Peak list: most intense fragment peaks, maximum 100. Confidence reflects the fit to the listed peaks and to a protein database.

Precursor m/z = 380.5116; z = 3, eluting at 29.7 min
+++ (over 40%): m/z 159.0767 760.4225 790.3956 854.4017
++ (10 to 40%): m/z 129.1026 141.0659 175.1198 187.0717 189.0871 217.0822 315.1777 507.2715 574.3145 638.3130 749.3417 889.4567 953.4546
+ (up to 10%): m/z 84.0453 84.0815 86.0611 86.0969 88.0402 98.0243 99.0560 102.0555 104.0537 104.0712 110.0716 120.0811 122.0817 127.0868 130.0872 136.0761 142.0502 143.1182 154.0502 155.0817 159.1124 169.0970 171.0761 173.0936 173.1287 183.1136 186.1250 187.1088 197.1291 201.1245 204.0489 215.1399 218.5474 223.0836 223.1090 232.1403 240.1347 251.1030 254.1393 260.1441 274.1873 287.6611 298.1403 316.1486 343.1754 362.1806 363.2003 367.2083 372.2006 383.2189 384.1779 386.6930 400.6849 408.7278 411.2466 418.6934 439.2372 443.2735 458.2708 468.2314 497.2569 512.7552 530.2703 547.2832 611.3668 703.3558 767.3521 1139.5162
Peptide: DAVSEMKM(+15.99)GR [99%]
Modifications: oxidation on M8 | Elemental formula: C44H78N14O17S2 | Error: +1.7 ppm | Intensity explained: 50% | Cleavages seen: 7 of 9 | Precursor neutral mass: 1138.513 Da | Stretches of unproven order: V3-S4, K7-M8
Identified fragments: a2 (159.08); y5 (638.31); y8 (953.45); b2 (187.07); y8-CH4SO (889.46); y6-H2O (749.34); y5-CH4SO (574.31); internal-SE (217.08); y1 (175.12); internal-SE-CO (189.09); y4 (507.27); y3-CH4SO (315.18); a1 (88.04); y4-CH4SO (443.27); internal-VS-CO (159.11); immonium K-NH3 (84.08); internal-VS (187.11); y6-CH4SO (703.36); immonium E (102.06); y6 (767.35); immonium E-H2O (84.05); immonium M (104.05); internal-VSE-H2O (298.14); y2 (232.14); precursor (1139.52); internal-VS-H2O (169.10); internal-MK (260.14); y4 2+ (254.14); y6 2+ (384.18); y8-H2O 2+ (468.23); internal-VSE (316.15); y9 2+ (512.76); y7-H2O 2+ (418.69)

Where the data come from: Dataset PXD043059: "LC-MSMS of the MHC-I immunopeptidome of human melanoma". Biological source: Homo sapiens. Tissue or cell lysis in CHAPS buffer, MHC I immunoprecipitation with W6/32 antibody beads, acid elution, C18 stage-tip peptide isolation; nanoLC-MS/MS on Orbitrap (Q Exactive HF / HF-X), positive mode, data-dependent acquisition. The peptides were measured without protease digestion.